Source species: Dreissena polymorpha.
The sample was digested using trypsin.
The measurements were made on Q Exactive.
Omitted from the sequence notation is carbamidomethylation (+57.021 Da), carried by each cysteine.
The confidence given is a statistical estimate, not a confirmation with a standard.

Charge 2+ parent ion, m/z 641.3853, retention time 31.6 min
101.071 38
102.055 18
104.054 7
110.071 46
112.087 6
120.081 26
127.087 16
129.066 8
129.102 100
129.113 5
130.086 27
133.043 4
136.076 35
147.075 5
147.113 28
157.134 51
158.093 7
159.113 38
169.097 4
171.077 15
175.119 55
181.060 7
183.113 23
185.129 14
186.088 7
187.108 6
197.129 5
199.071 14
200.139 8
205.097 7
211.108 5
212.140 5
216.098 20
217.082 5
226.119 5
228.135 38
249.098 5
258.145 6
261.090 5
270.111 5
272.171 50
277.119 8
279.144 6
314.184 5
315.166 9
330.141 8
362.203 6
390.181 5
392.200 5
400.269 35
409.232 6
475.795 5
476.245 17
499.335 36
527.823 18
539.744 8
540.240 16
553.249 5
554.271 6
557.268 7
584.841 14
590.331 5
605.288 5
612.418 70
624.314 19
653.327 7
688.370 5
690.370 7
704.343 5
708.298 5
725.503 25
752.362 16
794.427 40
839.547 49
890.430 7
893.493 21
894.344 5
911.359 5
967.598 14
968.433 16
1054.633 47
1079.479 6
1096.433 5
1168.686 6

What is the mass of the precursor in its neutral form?
Neutral mass: 1280.756 Da; formula: (m/z − 1.00728) × 2.

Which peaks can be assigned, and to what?
175.119  y1
272.171  y2
400.269  y3
499.335  y4
612.418  y5
725.503  y6
839.547  y7
967.598  y8
1054.633  y9
527.823  y9²⁺
1168.686  y10
584.841  y10²⁺
228.135  b2
315.166  b3
557.268  b5
158.093  y1-NH3
475.795  y8-NH3²⁺
211.108  b2-NH3
540.240  b5-NH3
653.327  b6-NH3
200.139  a2
330.141  internal NSQ
101.071  immonium Q
112.087  immonium R-NH3
129.113  immonium R

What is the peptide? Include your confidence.
1) INSQNIIVKPR 0.99

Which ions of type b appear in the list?
b2, b3 and b5.